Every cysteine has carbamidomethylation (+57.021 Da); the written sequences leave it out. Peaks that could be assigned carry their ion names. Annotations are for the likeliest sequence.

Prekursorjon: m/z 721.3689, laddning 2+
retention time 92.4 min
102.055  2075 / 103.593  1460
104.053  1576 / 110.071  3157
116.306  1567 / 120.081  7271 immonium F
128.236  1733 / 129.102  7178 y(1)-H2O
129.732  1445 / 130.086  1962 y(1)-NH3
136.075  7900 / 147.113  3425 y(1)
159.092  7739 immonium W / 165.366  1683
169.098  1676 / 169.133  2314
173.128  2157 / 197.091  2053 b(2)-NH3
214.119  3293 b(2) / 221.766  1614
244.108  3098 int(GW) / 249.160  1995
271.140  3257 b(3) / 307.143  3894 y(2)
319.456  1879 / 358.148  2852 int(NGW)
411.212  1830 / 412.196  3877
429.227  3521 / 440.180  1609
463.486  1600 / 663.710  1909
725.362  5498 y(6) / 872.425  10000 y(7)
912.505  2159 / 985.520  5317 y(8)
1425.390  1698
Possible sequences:
1. VNGWIFGTFLCK, probability 0.99
Modifications: only the fixed ones | Elemental formula: C69H100N16O16S | Calculated monoisotopic mass: 1440.7224 Da | Precursor mass error: +0.6 ppm | Cleavages seen: 7 of 11 | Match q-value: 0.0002 | Order taken from the database: V1-N2, G7-L10

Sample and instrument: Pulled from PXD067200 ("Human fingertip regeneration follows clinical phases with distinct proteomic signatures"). The sample material stems from Homo sapiens. Sample conditions: material: wound fluid; clinical group: fingertip amputation wound; treatment: silicone finger cap. Digestion enzyme: trypsin. Acquired on Q Exactive HF.